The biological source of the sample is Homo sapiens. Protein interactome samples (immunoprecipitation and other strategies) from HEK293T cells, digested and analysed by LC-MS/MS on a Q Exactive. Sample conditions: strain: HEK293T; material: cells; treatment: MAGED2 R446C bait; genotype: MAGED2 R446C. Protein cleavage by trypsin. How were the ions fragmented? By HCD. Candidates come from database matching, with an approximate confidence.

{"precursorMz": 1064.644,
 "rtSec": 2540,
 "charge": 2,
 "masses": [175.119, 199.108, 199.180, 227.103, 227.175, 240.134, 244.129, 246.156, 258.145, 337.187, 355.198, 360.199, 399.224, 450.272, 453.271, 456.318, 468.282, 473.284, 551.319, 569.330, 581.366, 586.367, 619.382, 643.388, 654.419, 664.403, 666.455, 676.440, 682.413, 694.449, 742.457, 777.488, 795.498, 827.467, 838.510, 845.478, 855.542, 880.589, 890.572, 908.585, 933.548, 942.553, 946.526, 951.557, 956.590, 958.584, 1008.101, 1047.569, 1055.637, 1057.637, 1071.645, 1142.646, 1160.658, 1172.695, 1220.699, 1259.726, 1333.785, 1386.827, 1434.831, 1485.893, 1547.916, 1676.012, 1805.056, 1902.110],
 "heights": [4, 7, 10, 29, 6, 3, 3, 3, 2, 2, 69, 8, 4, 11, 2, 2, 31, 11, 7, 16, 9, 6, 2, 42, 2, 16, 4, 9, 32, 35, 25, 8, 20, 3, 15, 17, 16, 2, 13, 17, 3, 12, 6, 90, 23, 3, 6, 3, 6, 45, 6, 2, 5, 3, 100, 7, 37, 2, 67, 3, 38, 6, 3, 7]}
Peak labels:
y1 +R	175.119
y2 +A	246.156
y3 +N	360.199
y4 +L	473.284
y5 +L	586.367
y6 +G	643.388
y7 +V	742.457
y8 +L	855.542
y9 +T	956.590
y10 +T	1057.637
y11 +Y	1220.699
y12 +I	1333.785
y13 +T	1434.831
y14 +L	1547.916
y15 +K	1676.012
y15++	838.510
y16 +E	1805.056
y17 +P	1902.110
y17++	951.557
y18++ +L	1008.101
b2 +LL	227.175
b4 +PE	453.271
b5 +K	581.366
b6 +L	694.449
b7 +T	795.498
b8 +I	908.585
b9 +Y	1071.645
b10 +T	1172.695
b12 +TL	1386.827
b13 +V	1485.893
y17-H2O++	942.553
b6-H2O	676.440
b7-H2O	777.488
b8-H2O	890.572
b17-NH3++	933.548
a2	199.180
a6	666.455
a8	880.589
precursor-H2O++	1055.637
internal-PE-CO	199.108
internal-PE	227.103
internal-EK-H2O	240.134
internal-EK	258.145
internal-PEK-H2O	337.187
internal-PEK	355.198
internal-KLTI	456.318
internal-LPEK	468.282
internal-PEKLT	569.330
internal-PEKLTI	682.413
Interpretation: LLPEKLTIYTTLVGLLNAR
Estimated confidence: 0.99
Molecular formula: C99H170N24O27 | Calculated monoisotopic mass: 2127.2667 Da | Protein: Nuclear cap-binding protein subunit 1 (NCBP1, Q09161) | Organism: Homo sapiens | Neutral mass: 2127.273 Da | Order not fixed by the main ion series: none